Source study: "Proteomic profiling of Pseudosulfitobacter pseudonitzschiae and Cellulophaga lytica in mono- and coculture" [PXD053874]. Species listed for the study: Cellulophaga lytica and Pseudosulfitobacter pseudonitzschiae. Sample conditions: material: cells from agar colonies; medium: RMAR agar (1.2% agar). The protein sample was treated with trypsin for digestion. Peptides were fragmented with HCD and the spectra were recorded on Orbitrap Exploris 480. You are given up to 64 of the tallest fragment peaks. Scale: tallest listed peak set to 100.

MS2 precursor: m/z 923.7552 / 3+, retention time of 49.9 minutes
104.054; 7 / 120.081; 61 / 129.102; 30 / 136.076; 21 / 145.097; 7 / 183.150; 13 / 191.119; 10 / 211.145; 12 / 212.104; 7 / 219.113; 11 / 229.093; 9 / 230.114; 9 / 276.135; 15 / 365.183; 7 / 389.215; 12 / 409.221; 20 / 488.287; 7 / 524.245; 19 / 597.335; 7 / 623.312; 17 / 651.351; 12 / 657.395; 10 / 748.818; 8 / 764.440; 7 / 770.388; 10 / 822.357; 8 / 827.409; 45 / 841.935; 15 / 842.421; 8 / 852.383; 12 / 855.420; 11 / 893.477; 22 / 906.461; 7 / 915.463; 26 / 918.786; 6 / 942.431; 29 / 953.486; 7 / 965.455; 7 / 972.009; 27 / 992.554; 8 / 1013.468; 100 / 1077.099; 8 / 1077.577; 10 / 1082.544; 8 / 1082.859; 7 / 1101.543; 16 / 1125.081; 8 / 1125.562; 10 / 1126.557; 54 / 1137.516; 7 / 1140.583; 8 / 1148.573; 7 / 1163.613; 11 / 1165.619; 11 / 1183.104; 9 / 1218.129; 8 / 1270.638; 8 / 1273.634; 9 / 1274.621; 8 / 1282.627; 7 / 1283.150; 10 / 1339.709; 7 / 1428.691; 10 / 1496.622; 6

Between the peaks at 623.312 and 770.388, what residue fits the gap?
Subtraction gives 147.076, which matches the residue mass of phenylalanine (F) (147.068).

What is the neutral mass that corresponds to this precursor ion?
Subtract 1.00728 from the m/z and multiply the result by 3: 2768.244 Da.

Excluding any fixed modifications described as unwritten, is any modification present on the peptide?
None to report.

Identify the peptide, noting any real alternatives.
1) TAGYTQTEIDGMNNFIADGFVDSFR: 0.99

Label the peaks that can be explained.
104.054 imm. M, 120.081 imm. F, 136.076 imm. Y, 145.097 a2, 212.104 b3-H2O, 229.093 NN internal, 230.114 b3, 409.221 y3, 524.245 y4, 623.312 y5, 770.388 y6, 827.409 y7, 852.383 b8, 942.431 y8, 965.455 b9, 1013.468 y9, 1126.557 y10, 1137.516 b11, 1273.634 y11, 1496.622 b14